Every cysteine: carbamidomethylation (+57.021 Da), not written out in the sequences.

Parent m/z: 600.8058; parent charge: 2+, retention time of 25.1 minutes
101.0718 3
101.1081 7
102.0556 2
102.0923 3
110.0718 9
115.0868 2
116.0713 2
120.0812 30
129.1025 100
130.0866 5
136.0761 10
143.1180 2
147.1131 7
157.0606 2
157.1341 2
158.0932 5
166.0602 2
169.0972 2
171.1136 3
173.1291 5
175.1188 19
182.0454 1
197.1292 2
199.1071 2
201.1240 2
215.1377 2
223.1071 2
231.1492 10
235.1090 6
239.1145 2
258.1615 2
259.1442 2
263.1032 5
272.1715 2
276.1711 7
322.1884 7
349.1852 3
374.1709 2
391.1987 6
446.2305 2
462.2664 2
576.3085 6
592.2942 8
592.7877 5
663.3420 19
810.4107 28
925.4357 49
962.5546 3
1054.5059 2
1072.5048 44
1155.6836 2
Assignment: KFDFSNLSSR
ID confidence: 99%
Could also be: none close
Molecular formula: C53H81N15O17
Theoretical neutral mass: 1199.5935 Da
Error: +3.0 ppm
Share of listed intensity explained: 57%
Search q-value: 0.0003
From protein: Inhibitor of Bruton tyrosine kinase (IBTK, Q9P2D0)
Residues: 726-735
Species: Homo sapiens
Observed mass: 1199.597 Da
Order not fixed by the main ion series: none
Explained peaks:
101.0718 3 n/a
101.1081 7 a1
102.0556 2 n/a
102.0923 3 n/a
110.0718 9 n/a
115.0868 2 n/a
116.0713 2 n/a
120.0812 30 immonium F
129.1025 100 n/a
130.0866 5 n/a
136.0761 10 n/a
143.1180 2 n/a
147.1131 7 n/a
157.0606 2 n/a
157.1341 2 n/a
158.0932 5 y1-17
166.0602 2 n/a
169.0972 2 n/a
171.1136 3 n/a
173.1291 5 int LS-28
175.1188 19 y1
182.0454 1 n/a
197.1292 2 n/a
199.1071 2 n/a
201.1240 2 int LS
215.1377 2 n/a
223.1071 2 n/a
231.1492 10 n/a
235.1090 6 int FS
239.1145 2 n/a
258.1615 2 b2-18
259.1442 2 b2-17
263.1032 5 int FD
272.1715 2 n/a
276.1711 7 b2
322.1884 7 n/a
349.1852 3 y3
374.1709 2 b3-17
391.1987 6 b3
446.2305 2 n/a
462.2664 2 y4
576.3085 6 y5
592.2942 8 parent-17(2+)
592.7877 5 n/a
663.3420 19 y6
810.4107 28 y7
925.4357 49 y8
962.5546 3 n/a
1054.5059 2 n/a
1072.5048 44 y9
1155.6836 2 n/a

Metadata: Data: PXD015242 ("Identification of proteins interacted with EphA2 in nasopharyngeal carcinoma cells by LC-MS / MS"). The sample material stems from Homo sapiens. The peptides come from proteins digested with trypsin. Instrument and fragmentation method: Q Exactive, HCD.